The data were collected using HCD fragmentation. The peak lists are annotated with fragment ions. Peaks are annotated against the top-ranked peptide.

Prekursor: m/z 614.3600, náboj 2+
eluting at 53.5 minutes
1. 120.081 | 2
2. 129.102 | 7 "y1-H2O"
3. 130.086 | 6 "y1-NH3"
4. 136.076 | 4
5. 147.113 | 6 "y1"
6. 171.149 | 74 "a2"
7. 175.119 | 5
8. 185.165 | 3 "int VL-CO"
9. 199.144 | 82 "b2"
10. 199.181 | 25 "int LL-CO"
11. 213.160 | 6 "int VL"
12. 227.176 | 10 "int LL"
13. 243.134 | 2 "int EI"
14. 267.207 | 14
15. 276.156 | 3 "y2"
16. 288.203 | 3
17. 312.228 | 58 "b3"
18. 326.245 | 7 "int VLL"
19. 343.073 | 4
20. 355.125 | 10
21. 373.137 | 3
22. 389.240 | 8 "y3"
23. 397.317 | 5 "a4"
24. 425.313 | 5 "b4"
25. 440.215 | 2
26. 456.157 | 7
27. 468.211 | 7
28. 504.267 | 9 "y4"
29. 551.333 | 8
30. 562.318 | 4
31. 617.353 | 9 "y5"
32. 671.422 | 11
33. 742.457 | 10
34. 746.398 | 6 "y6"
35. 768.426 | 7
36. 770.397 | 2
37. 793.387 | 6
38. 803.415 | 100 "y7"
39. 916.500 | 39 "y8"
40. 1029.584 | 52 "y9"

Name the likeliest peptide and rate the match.
VVLLGEIDLEK, probability 0.90

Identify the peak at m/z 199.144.
m/z 199.144 represents b2, namely the first 2 residues (VV), charge 1+.